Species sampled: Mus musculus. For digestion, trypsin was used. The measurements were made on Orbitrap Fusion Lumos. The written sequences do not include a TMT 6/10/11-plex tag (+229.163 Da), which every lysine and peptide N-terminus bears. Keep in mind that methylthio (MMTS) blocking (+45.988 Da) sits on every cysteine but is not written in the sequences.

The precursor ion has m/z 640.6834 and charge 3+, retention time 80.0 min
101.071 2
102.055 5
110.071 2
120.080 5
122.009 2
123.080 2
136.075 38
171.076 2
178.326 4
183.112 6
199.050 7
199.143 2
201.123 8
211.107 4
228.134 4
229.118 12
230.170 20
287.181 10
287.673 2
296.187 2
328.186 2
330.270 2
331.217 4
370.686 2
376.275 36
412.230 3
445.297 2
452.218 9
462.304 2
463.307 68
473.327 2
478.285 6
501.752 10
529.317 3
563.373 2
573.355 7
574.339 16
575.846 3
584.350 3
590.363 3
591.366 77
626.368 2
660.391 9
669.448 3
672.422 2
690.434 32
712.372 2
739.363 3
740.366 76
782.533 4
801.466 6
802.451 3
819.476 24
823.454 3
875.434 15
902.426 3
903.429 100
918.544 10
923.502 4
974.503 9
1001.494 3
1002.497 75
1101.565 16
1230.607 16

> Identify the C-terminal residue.
K, lysine.

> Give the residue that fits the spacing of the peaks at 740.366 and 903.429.
Peak-to-peak difference 163.063; matches tyrosine (Y), residue mass 163.063.

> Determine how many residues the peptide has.
Number of residues: 12.

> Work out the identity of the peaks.
101.071 -> Q immonium; 102.055 -> E immonium; 120.080 -> F immonium; 136.075 -> Y immonium; 199.143 -> int(VV); 201.123 -> int(VE-CO); 211.107 -> int(VE-H2O); 228.134 -> int(VQ); 229.118 -> int(VE); 230.170 -> whole tag; 287.181 -> y3-H2O²⁺; 287.673 -> y3-NH3²⁺; 296.187 -> y3²⁺; 328.186 -> int(VVE); 331.217 -> b1; 376.275 -> y1; 445.297 -> y2-H2O; 463.307 -> y2; 478.285 -> b2; 563.373 -> a3; 573.355 -> b3-H2O; 574.339 -> y3-NH3; 591.366 -> b3; 672.422 -> y4-H2O; 690.434 -> y4; 712.372 -> a4; 740.366 -> b4; 801.466 -> y5-H2O; 802.451 -> y5-NH3; 819.476 -> y5; 875.434 -> a5; 903.429 -> b5; 918.544 -> y6; 974.503 -> a6; 1002.497 -> b6; 1101.565 -> b7; 1230.607 -> b8

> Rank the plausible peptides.
TFLCYVVEVQSK
Confidence: very strong

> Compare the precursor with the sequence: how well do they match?
The deviation from the calculated m/z of 640.6840 is -1.0 ppm.

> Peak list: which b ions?
b1, b2, b3, b4, b5, b6, b7 and b8.

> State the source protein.
C->U-editing enzyme APOBEC-2 (Apobec2, Q9WV35), residues 68 to 79.